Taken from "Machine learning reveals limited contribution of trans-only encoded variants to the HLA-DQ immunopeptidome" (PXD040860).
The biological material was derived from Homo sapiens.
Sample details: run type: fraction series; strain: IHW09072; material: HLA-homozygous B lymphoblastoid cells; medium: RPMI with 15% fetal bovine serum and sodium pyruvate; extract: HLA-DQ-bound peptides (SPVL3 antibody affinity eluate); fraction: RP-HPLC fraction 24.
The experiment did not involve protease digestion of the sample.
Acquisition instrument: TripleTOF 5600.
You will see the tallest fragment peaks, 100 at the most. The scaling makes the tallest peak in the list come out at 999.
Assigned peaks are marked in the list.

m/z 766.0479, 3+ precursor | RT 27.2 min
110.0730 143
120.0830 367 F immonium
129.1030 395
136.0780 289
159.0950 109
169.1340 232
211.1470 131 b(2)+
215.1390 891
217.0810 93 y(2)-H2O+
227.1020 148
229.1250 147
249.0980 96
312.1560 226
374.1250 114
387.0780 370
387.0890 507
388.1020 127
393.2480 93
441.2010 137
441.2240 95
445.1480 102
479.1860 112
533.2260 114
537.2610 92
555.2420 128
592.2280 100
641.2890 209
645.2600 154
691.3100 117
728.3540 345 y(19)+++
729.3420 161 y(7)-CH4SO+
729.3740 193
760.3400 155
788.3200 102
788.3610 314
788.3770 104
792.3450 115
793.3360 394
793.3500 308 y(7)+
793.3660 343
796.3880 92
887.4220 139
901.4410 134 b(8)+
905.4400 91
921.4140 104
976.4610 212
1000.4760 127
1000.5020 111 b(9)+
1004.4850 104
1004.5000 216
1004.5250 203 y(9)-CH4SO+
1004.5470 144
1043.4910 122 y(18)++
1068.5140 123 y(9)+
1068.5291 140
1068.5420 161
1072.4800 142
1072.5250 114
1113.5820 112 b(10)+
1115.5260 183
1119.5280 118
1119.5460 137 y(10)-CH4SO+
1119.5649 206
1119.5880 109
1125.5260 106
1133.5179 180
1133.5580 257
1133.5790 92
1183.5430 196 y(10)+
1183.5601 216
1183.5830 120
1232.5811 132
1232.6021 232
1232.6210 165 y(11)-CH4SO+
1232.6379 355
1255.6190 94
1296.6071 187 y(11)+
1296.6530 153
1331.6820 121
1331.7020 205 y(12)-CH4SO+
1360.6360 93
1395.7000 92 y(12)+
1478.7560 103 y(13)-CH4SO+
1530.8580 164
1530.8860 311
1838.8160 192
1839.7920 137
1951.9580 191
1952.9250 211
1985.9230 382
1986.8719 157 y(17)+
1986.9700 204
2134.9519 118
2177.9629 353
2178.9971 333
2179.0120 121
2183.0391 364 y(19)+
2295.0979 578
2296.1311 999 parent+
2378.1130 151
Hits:
- IPVDEEAFVIDFKPRASM[+15.9949]DT - good
Mods: oxidation on M18
Formula: C102H158N24O34S
Monoisotopic mass: 2295.1093 Da
Mass error: +5.5 ppm
Order not shown by the fragments: D4-F8, F12-K13, P14-T20